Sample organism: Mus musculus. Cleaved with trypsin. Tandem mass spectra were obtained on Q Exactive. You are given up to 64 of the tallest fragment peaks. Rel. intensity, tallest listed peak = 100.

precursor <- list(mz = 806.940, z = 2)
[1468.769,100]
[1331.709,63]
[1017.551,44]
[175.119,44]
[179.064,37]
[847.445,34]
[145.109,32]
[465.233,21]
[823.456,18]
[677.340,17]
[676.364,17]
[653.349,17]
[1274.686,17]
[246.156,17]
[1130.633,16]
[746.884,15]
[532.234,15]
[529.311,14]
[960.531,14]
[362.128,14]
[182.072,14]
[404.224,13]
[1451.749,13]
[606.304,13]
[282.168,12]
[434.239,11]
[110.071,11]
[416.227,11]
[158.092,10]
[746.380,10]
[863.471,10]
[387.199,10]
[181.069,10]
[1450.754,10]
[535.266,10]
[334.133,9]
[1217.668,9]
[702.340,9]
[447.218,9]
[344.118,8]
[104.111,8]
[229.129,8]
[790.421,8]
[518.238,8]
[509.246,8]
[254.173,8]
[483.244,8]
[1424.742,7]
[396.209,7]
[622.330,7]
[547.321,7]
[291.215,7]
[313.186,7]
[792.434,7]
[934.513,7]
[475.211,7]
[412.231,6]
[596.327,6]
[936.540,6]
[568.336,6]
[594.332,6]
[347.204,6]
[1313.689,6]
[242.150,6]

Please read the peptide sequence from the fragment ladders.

With a charge of 2+, the precursor at m/z 806.940 amounts to 1611.865 Da as a neutral molecule.

For the y series, read from the C-terminus and start from water plus a proton (19.018):
y1 175.119: +156.101 = R
y2 246.156: +71.037 = A
y3 347.204: +101.048 = T
y4 404.224: +57.020 = G
y5 535.266: +131.042 = M
y6 606.304: +71.038 = A
y7 677.340: +71.036 = A
y8 790.421: +113.081 = L/I
y9 847.445: +57.024 = G
y10 960.531: +113.086 = L/I
y11 1017.551: +57.020 = G
y12 1130.633: +113.082 = L/I
y13 1217.668: +87.035 = S
y14 1274.686: +57.018 = G
y15 1331.709: +57.023 = G
Step from the final y ion to the whole peptide (MH+): 281.16 = H with the terminal +144.10

The b series goes from the N-terminus, and its starting value is a proton (1.007):
b1 282.168: +281.161 = H with the terminal +144.10
b 396.209: +114.041 = tentatively N, or G + G
b 483.244: +87.035 = S
b 596.327: +113.083 = L/I
b 653.349: +57.022 = G
b 823.456: +170.107 = a gap that fits A + V, or G + L/I (order open)
b 936.540: +113.084 = L/I

Peptide matched to the spectrum: (itraq4)-HGGSLGLGLAAMGTAR, computed mass 1611.864 Da. The mass differences alone cannot distinguish L from I.

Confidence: 99%
Peak identities: 1331.709: y15 | 1017.551: y11 | 175.119: y1 | 847.445: y9 | 145.109: intact tag | 465.233: b4-H2O | 823.456: b8 | 677.340: y7 | 653.349: b6 | 1274.686: y14 | 246.156: y2 | 1130.633: y12 | 960.531: y10 | 404.224: y4 | 606.304: y6 | 282.168: b1 | 110.071: imm. H | 158.092: y1-NH3 | 387.199: y4-NH3 | 535.266: y5 | 1217.668: y13 | 229.129: y2-NH3 | 790.421: y8 | 518.238: y5-NH3 | 254.173: a1 | 483.244: b4 | 396.209: b3 | 313.186: internal-GLAA | 412.231: b8(2+) | 596.327: b5 | 936.540: b9 | 568.336: a5 | 347.204: y3 | 1313.689: y15-H2O | 242.150: internal-GLA